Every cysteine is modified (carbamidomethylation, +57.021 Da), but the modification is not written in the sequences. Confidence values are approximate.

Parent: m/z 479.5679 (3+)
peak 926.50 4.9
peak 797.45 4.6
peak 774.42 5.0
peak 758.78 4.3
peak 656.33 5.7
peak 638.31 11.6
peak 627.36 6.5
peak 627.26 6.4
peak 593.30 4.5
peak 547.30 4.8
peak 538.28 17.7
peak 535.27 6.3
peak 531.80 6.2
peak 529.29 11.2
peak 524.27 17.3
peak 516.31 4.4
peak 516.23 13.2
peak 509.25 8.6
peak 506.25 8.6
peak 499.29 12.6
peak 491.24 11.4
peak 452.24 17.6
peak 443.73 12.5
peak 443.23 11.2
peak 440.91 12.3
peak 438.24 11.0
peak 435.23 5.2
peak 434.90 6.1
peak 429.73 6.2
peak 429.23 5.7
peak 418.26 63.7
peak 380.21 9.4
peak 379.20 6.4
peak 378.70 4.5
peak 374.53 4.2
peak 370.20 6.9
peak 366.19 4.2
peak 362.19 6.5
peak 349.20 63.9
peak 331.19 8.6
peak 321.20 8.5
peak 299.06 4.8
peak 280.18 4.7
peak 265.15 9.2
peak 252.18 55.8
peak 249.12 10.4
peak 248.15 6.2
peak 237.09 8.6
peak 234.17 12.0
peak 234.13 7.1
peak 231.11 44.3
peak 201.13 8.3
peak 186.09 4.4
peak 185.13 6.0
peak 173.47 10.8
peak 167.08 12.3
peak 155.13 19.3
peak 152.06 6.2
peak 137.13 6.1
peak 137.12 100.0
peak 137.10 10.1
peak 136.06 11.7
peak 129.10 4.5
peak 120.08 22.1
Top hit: EFK[Label:13C(6)15N(2)]ENK[Label:13C(6)15N(2)]EPS[Phospho]PK[Label:13C(6)15N(2)], almost certain, 99%
Modifications: a heavy SILAC label on K3, a heavy SILAC label on K6, phosphorylation on S9 and a heavy SILAC label on K11
Elemental formula: C41[13C]18H94N9[15N]6O23P
Theoretical neutral mass: 1435.6811 Da
Intensity explained: 49%
Bond coverage: 4 of 10
Taxon: Homo sapiens
Measured neutral mass: 1435.682 Da
Assignments: 120.08 = imm(F) | 137.12 = y(1)-H2O | 155.13 = y(1) | 234.17 = y(2)-H2O | 249.12 = a(2) | 252.18 = y(2) | 321.20 = y(3)-H3PO4 | 362.19 = int K[Label:13C(6)15N(2)]EN-H2O | 380.21 = int K[Label:13C(6)15N(2)]EN | 418.26 = y(4)-H3PO4 | 452.24 = b(7)-H2O++ | 516.23 = y(4) | 516.31 = int K[Label:13C(6)15N(2)]ENK[Label:13C(6)15N(2)] | 524.27 = b(4)-H2O | 531.80 = y(9)-H3PO4++ | 547.30 = y(5)-H3PO4 | 627.26 = y(5)-H2O | 638.31 = b(5)-H2O | 656.33 = b(5) | 774.42 = b(6)-H2O | 797.45 = y(7)-H3PO4 | 926.50 = y(8)-H3PO4

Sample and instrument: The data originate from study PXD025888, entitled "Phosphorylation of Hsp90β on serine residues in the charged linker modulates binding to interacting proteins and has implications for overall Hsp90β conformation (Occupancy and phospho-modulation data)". Organism(s): Homo sapiens. Data acquired on Orbitrap Fusion.